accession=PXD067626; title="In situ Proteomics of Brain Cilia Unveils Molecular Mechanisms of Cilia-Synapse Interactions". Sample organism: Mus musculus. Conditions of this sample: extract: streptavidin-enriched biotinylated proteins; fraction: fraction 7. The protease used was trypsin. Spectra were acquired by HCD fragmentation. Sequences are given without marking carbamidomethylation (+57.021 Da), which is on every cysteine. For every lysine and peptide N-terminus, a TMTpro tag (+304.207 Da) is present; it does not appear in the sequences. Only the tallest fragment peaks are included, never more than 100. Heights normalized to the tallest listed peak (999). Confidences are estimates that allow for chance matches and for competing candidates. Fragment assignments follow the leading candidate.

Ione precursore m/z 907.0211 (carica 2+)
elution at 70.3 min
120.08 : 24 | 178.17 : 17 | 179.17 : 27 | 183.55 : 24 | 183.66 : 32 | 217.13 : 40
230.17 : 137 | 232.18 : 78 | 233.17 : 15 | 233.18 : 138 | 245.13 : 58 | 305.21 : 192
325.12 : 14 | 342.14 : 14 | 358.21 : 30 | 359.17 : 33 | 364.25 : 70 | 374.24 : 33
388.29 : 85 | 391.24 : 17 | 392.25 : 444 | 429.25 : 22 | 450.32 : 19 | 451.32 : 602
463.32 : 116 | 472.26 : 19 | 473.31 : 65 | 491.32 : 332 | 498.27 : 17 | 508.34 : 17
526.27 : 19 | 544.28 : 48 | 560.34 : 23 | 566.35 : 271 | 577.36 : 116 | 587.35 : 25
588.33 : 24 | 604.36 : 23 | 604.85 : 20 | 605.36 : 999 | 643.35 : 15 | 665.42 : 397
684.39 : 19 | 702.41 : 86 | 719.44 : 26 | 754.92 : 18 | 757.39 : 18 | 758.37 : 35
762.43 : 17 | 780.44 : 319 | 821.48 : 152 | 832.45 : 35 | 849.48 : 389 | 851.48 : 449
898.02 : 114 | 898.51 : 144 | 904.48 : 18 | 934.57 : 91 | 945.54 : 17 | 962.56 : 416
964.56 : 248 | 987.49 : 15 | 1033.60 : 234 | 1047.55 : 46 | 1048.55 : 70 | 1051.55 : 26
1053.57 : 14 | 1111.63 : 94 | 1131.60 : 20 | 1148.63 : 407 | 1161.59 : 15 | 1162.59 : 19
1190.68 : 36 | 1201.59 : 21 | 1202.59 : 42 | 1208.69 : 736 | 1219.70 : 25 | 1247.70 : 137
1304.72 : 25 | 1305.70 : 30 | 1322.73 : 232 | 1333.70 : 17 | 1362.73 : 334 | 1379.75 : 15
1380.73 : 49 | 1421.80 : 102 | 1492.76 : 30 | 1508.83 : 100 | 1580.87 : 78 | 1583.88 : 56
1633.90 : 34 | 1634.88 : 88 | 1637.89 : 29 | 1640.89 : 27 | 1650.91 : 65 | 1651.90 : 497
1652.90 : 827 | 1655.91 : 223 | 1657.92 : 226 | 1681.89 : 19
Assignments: 451.32 [y1] | 566.35 [y2] | 665.42 [y3] | 780.44 [y4] | 851.48 [y5] | 964.56 [y6] | 1111.63 [y7] | 1208.69 [y8] | 604.85 [y8^2+] | 1322.73 [y9] | 1421.80 [y10] | 392.25 [b1] | 491.32 [b2] | 605.36 [b3] | 702.41 [b4] | 849.48 [b5] | 962.56 [b6] | 1033.60 [b7] | 1148.63 [b8] | 1247.70 [b9] | 1362.73 [b10] | 762.43 [y4-H2O] | 1190.68 [y8-H2O] | 1304.72 [y9-H2O] | 1305.70 [y9-NH3] | 473.31 [b2-H2O] | 587.35 [b3-H2O] | 588.33 [b3-NH3] | 832.45 [b5-NH3] | 945.54 [b6-NH3] | 1131.60 [b8-NH3] | 364.25 [a1] | 463.32 [a2] | 577.36 [a3] | 821.48 [a5] | 934.57 [a6] | 1219.70 [a9] | 898.02 [precursor-H2O^2+] | 898.51 [precursor-NH3^2+] | 217.13 [internal PF-CO] | 245.13 [internal PF] | 358.21 [internal PFL] | 359.17 [internal NPF] | 429.25 [internal PFLA] | 472.26 [internal NPFL] | 544.28 [internal PFLAD] | 643.35 [internal PFLADV] | 120.08 [immonium F] | 305.21 [cleaved tag]
First choice: SVNPFLADVDK
Probability correct: 99%
Next best: none in contention
Chemical formula: C70[13C]14H135N15[15N]4O24; Theoretical neutral mass: 1812.0278 Da; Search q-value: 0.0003; Protein: Cytoskeleton-associated protein 5 (Ckap5, A2AGT5); Residues: 474-484; Taxon: Mus musculus; Measured neutral mass: 1812.028 Da; Residues the ladder does not order: none